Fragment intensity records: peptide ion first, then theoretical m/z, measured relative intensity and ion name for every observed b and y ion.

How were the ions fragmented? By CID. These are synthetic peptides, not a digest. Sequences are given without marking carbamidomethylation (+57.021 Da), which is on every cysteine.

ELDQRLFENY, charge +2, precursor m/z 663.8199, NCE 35
243.134,3 "b(2)+"|296.124,30 "y(2)+"|358.161,4 "b(3)+"
378.206,3 "b(6)++"|421.214,4 "y(6)++"|425.167,19 "y(3)+"
485.243,8 "y(7)++"|486.219,5 "b(4)+"|516.261,35 "b(8)++"
542.757,6 "y(8)++"|572.235,67 "y(4)+"|573.283,100 "b(9)++"
599.299,18 "y(9)++"|642.321,96 "b(5)+"|685.319,11 "y(5)+"
755.405,40 "b(6)+"|841.420,9 "y(6)+"|902.473,47 "b(7)+"
969.479,9 "y(7)+"|1031.516,44 "b(8)+"|1084.506,14 "y(8)+"
1145.559,12 "b(9)+"|1197.590,3 "y(9)+"

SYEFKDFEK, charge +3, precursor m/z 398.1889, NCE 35
138.581,1 "y(2)++"|147.113,3 "y(1)+"|212.116,1 "y(3)++"
251.103,34 "b(2)+"|269.629,1 "y(4)++"|276.155,3 "y(2)+"
328.158,3 "b(5)++"|333.676,2 "y(5)++"|380.145,12 "b(3)+"
407.211,41 "y(6)++"|423.224,8 "y(3)+"|459.206,1 "b(7)++"
471.732,100 "y(7)++"|523.727,1 "b(8)++"|527.214,1 "b(4)+"
538.251,11 "y(4)+"|553.264,51 "y(8)++"|655.309,1 "b(5)+"
666.346,3 "y(5)+"|770.336,1 "b(6)+"|813.414,1 "y(6)+"
917.404,1 "b(7)+"|942.457,1 "y(7)+"

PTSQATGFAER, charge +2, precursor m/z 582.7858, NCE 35
175.119,3 "y(1)+"|199.108,15 "b(2)+"|286.140,3 "b(3)+"
290.148,1 "y(5)++"|304.162,5 "y(2)+"|375.199,16 "y(3)+"
376.190,1 "y(7)++"|414.198,16 "b(4)+"|440.220,2 "y(8)++"
483.736,3 "y(9)++"|485.235,21 "b(5)+"|522.267,13 "y(4)+"
534.259,5 "y(10)++"|579.289,9 "y(5)+"|643.305,2 "b(7)+"
680.336,85 "y(6)+"|751.373,70 "y(7)+"|790.373,5 "b(8)+"
861.410,4 "b(9)+"|879.432,24 "y(8)+"|966.464,100 "y(9)+"
990.453,4 "b(10)+"|1067.512,17 "y(10)+"

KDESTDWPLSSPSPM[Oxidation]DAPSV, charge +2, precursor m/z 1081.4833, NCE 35
302.171,2 "y(3)+"|373.172,2 "b(3)+"|373.208,2 "y(4)+"
460.204,1 "b(4)+"|488.235,1 "y(5)+"|561.251,1 "b(5)+"
580.267,1 "b(10)++"|623.783,1 "b(11)++"|635.271,1 "y(6)+"
672.309,1 "b(12)++"|676.278,19 "b(6)+"|732.323,19 "y(7)+"
764.352,1 "b(14)++"|819.355,3 "y(8)+"|837.869,5 "b(15)++"
862.358,88 "b(7)+"|895.383,3 "b(16)++"|916.408,53 "y(9)+"
930.901,10 "b(17)++"|959.411,5 "b(8)+"|979.428,5 "b(18)++"
1003.440,50 "y(10)+"|1022.944,16 "b(19)++"|1072.495,20 "b(9)+"
1090.472,4 "y(11)+"|1159.527,44 "b(10)+"|1203.556,3 "y(12)+"
1246.559,43 "b(11)+"|1300.609,100 "y(13)+"|1343.611,3 "b(12)+"
1430.643,15 "b(13)+"|1486.688,20 "y(14)+"|1527.696,1 "b(14)+"
1601.715,3 "y(15)+"|1674.732,3 "b(15)+"|1702.763,2 "y(16)+"
1789.759,8 "b(16)+"|1789.795,8 "y(17)+"|1860.796,27 "b(17)+"
1918.838,1 "y(18)+"

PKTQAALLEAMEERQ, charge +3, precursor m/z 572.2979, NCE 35
164.105,1 "b(3)++"|226.155,4 "b(2)+"|228.134,1 "b(4)++"
263.653,1 "b(5)++"|281.135,1 "y(4)++"|299.171,1 "b(6)++"
303.178,10 "y(2)+"|327.203,2 "b(3)+"|346.655,16 "y(5)++"
355.713,7 "b(7)++"|382.174,6 "y(6)++"|412.255,15 "b(8)++"
432.220,30 "y(3)+"|446.695,9 "y(7)++"|455.261,3 "b(4)+"
476.777,49 "b(9)++"|503.237,20 "y(8)++"|512.295,60 "b(10)++"
526.298,8 "b(5)+"|561.263,64 "y(4)+"|577.816,4 "b(11)++"
595.298,1 "y(10)++"|597.336,12 "b(6)+"|642.337,21 "b(12)++"
692.303,56 "y(5)+"|706.858,22 "b(13)++"|710.420,23 "b(7)+"
745.369,12 "y(13)++"|763.340,37 "y(6)+"|784.909,100 "b(14)++"
809.417,1 "y(14)++"|823.504,17 "b(8)+"|892.383,21 "y(7)+"
952.546,12 "b(9)+"|1005.467,4 "y(8)+"|1023.583,9 "b(10)+"
1118.551,1 "y(9)+"|1154.624,1 "b(11)+"|1189.588,1 "y(10)+"
1283.666,1 "b(12)+"

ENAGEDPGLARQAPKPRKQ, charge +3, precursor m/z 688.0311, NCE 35
216.140,1 "y(3)++"|244.093,1 "b(2)+"|275.171,1 "y(2)+"
315.130,1 "b(3)+"|328.714,1 "y(5)++"|372.151,1 "b(4)+"
377.240,1 "y(6)++"|412.759,1 "y(7)++"|431.272,1 "y(3)+"
476.788,1 "y(8)++"|501.194,1 "b(5)+"|528.325,1 "y(4)+"
554.839,1 "y(9)++"|555.762,1 "b(11)++"|590.357,2 "y(10)++"
616.221,4 "b(6)+"|619.792,1 "b(12)++"|646.899,1 "y(11)++"
655.310,1 "b(13)++"|656.420,1 "y(5)+"|675.410,1 "y(12)++"
703.837,1 "b(14)++"|713.274,1 "b(7)+"|723.936,100 "y(13)++"
753.473,3 "y(6)+"|767.884,1 "b(15)++"|770.295,1 "b(8)+"
781.450,8 "y(14)++"|816.410,1 "b(16)++"|824.510,1 "y(7)+"
845.971,1 "y(15)++"|874.482,10 "y(16)++"|883.379,1 "b(9)+"
894.461,1 "b(17)++"|910.000,9 "y(17)++"|952.569,1 "y(8)+"
954.416,1 "b(10)+"|958.508,1 "b(18)++"|967.022,1 "y(18)++"
1110.517,1 "b(11)+"|1238.576,1 "b(12)+"|1292.791,1 "y(11)+"
1309.613,1 "b(13)+"|1534.761,1 "b(15)+"

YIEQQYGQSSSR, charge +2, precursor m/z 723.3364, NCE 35
262.151,7 "y(2)+"|277.155,15 "b(2)+"|311.151,1 "y(6)++"
349.183,15 "y(3)+"|392.683,1 "y(7)++"|406.197,14 "b(3)+"
436.215,49 "y(4)+"|456.712,3 "y(8)++"|520.741,4 "y(9)++"
534.256,14 "b(4)+"|564.274,15 "y(5)+"|585.263,28 "y(10)++"
621.295,100 "y(6)+"|641.805,6 "y(11)++"|662.314,36 "b(5)+"
784.358,100 "y(7)+"|825.378,36 "b(6)+"|882.399,7 "b(7)+"
912.417,55 "y(8)+"|1010.458,24 "b(8)+"|1040.476,48 "y(9)+"
1097.490,10 "b(9)+"|1169.518,57 "y(10)+"|1184.522,5 "b(10)+"
1271.554,3 "b(11)+"|1282.602,1 "y(11)+"

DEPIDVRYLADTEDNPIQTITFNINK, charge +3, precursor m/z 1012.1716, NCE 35
318.179,1 "y(5)++"|342.130,2 "b(3)+"|374.240,9 "y(3)+"
413.209,2 "b(7)++"|425.245,1 "y(7)++"|455.214,4 "b(4)+"
488.283,35 "y(4)+"|539.798,3 "y(9)++"|551.282,5 "b(9)++"
570.241,3 "b(5)+"|596.340,1 "y(10)++"|635.351,34 "y(5)+"
644.314,14 "b(11)++"|644.867,14 "y(11)++"|669.309,9 "b(6)+"
694.838,8 "b(12)++"|736.399,100 "y(6)+"|759.360,16 "b(13)++"
759.402,16 "y(13)++"|816.873,12 "b(14)++"|825.410,11 "b(7)+"
849.483,35 "y(7)+"|873.894,19 "b(15)++"|874.447,42 "y(15)++"
922.421,83 "b(16)++"|950.531,86 "y(8)+"|967.479,25 "y(17)++"
978.963,46 "b(17)++"|988.473,46 "b(8)+"|1024.021,8 "y(18)++"
1078.589,60 "y(9)+"|1093.516,14 "b(19)++"|1101.557,29 "b(9)+"
1105.552,7 "y(19)++"|1150.058,25 "b(20)++"|1172.595,25 "b(10)+"
1183.603,15 "y(20)++"|1191.673,27 "y(10)+"|1200.582,36 "b(21)++"
1233.137,10 "y(21)++"|1274.116,13 "b(22)++"|1287.622,27 "b(11)+"
1288.726,49 "y(11)+"|1290.651,22 "y(22)++"|1331.138,10 "b(23)++"
1387.680,44 "b(24)++"|1388.669,47 "b(12)+"|1395.719,17 "y(24)++"
1402.769,9 "y(12)+"|1444.701,11 "b(25)++"|1460.240,2 "y(25)++"
1517.712,12 "b(13)+"|1517.796,12 "y(13)+"|1632.739,9 "b(14)+"
1646.838,4 "y(14)+"|1746.782,20 "b(15)+"|1747.886,14 "y(15)+"
1843.834,1 "b(16)+"|1862.913,1 "y(16)+"|1956.919,2 "b(17)+"

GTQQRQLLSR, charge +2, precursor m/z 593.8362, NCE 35
175.119,24 "y(1)+"|262.151,38 "y(2)+"|286.151,5 "b(5)++"
287.135,7 "b(3)+"|350.180,5 "b(6)++"|375.235,26 "y(3)+"
386.743,5 "y(6)++"|406.722,5 "b(7)++"|415.194,6 "b(4)+"
450.772,20 "y(7)++"|463.264,14 "b(8)++"|488.319,46 "y(4)+"
514.802,19 "y(8)++"|565.325,28 "y(9)++"|571.295,100 "b(5)+"
616.378,56 "y(5)+"|699.353,25 "b(6)+"|772.479,7 "y(6)+"
812.437,47 "b(7)+"|900.537,8 "y(7)+"|925.521,68 "b(8)+"
1012.553,64 "b(9)+"|1028.596,1 "y(8)+"|1129.644,1 "y(9)+"

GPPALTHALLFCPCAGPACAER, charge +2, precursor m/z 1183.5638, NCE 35
375.199,2 "y(3)+"|436.255,6 "b(5)+"|535.229,6 "y(4)+"
537.303,5 "b(6)+"|606.266,3 "y(5)+"|674.362,10 "b(7)+"
688.363,3 "b(13)++"|698.284,2 "y(12)++"|703.319,10 "y(6)+"
745.399,31 "b(8)+"|760.341,24 "y(7)+"|768.379,3 "b(14)++"
811.368,1 "y(14)++"|831.378,21 "y(8)+"|832.408,7 "b(16)++"
858.483,40 "b(9)+"|916.453,6 "b(18)++"|965.940,9 "y(17)++"
971.567,67 "b(10)+"|991.408,8 "y(9)+"|996.468,5 "b(19)++"
1022.482,4 "y(18)++"|1088.461,100 "y(10)+"|1096.508,4 "b(21)++"
1118.636,72 "b(11)+"|1248.492,74 "y(11)+"|1278.666,50 "b(12)+"
1375.719,2 "b(13)+"|1395.560,65 "y(12)+"|1508.644,42 "y(13)+"
1535.750,1 "b(14)+"|1606.787,13 "b(15)+"|1621.728,32 "y(14)+"
1663.808,5 "b(16)+"|1692.766,21 "y(15)+"|1829.824,8 "y(16)+"
1831.898,25 "b(18)+"|1930.872,6 "y(17)+"|1991.929,1 "b(19)+"

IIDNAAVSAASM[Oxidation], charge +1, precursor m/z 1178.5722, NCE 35
342.202,1 "b(3)+"|395.159,3 "y(4)+"|456.245,1 "b(4)+"
482.192,14 "y(5)+"|527.282,4 "b(5)+"|581.260,27 "y(6)+"
598.320,8 "b(6)+"|652.297,27 "y(7)+"|697.388,54 "b(7)+"
723.334,12 "y(8)+"|784.420,17 "b(8)+"|837.377,37 "y(9)+"
855.457,48 "b(9)+"|926.494,100 "b(10)+"|952.404,11 "y(10)+"
1013.526,47 "b(11)+"|1065.488,1 "y(11)+"

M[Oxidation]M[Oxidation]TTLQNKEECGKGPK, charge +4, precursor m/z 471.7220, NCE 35
147.113,1 "y(1)+"|151.097,1 "y(3)++"|162.773,1 "y(5)+++"
215.145,3 "y(4)++"|216.116,1 "y(6)+++"|243.655,4 "y(5)++"
244.166,2 "y(2)+"|259.130,1 "y(7)+++"|295.078,15 "b(2)+"
301.187,6 "y(3)+"|302.145,1 "y(8)+++"|323.671,19 "y(6)++"
344.843,3 "y(9)+++"|382.857,12 "y(10)+++"|388.192,9 "y(7)++"
396.126,3 "b(3)+"|452.713,23 "y(8)++"|463.238,57 "y(12)+++"
486.303,7 "y(5)+"|496.921,57 "y(13)+++"|497.173,57 "b(4)+"
516.761,12 "y(9)++"|528.567,3 "b(13)+++"|530.603,100 "y(14)+++"
547.574,6 "b(14)+++"|555.252,8 "b(9)++"|573.782,64 "y(10)++"
579.925,35 "b(15)+++"|610.258,10 "b(5)+"|637.812,28 "y(11)++"
646.334,3 "y(6)+"|694.354,25 "y(12)++"|699.789,1 "b(11)++"
738.316,4 "b(6)+"|744.877,7 "y(13)++"|775.377,1 "y(7)+"
820.857,1 "b(14)++"|852.359,1 "b(7)+"|869.384,1 "b(15)++"
904.419,2 "y(8)+"|980.454,1 "b(8)+"|1032.514,1 "y(9)+"
1109.497,1 "b(9)+"|1146.557,1 "y(10)+"

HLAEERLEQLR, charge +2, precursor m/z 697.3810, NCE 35
251.150,53 "b(2)+"|288.203,7 "y(2)+"|290.640,2 "b(5)++"
322.187,9 "b(3)+"|329.698,17 "y(5)++"|368.690,6 "b(6)++"
407.748,18 "y(6)++"|416.262,69 "y(3)+"|425.233,2 "b(7)++"
451.230,38 "b(4)+"|472.270,69 "y(7)++"|536.791,13 "y(8)++"
545.304,19 "y(4)+"|553.783,27 "b(9)++"|572.309,45 "y(9)++"
580.273,50 "b(5)+"|610.325,40 "b(10)++"|628.852,41 "y(10)++"
658.388,97 "y(5)+"|736.374,19 "b(6)+"|814.489,59 "y(6)+"
849.458,17 "b(7)+"|943.532,67 "y(7)+"|978.500,100 "b(8)+"
1072.575,7 "y(8)+"|1106.559,19 "b(9)+"|1143.612,14 "y(9)+"
1219.643,72 "b(10)+"

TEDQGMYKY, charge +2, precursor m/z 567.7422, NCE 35
182.081,16 "y(1)+"|231.098,32 "b(2)+"|310.176,33 "y(2)+"
331.154,1 "y(5)++"|346.124,13 "b(3)+"|395.184,1 "y(6)++"
452.697,3 "y(7)++"|473.239,34 "y(3)+"|474.183,17 "b(4)+"
477.205,8 "b(8)++"|517.218,2 "y(8)++"|531.205,3 "b(5)+"
604.280,7 "y(4)+"|661.301,30 "y(5)+"|662.245,29 "b(6)+"
789.360,21 "y(6)+"|825.308,47 "b(7)+"|904.387,100 "y(7)+"
953.403,46 "b(8)+"|1033.430,2 "y(8)+"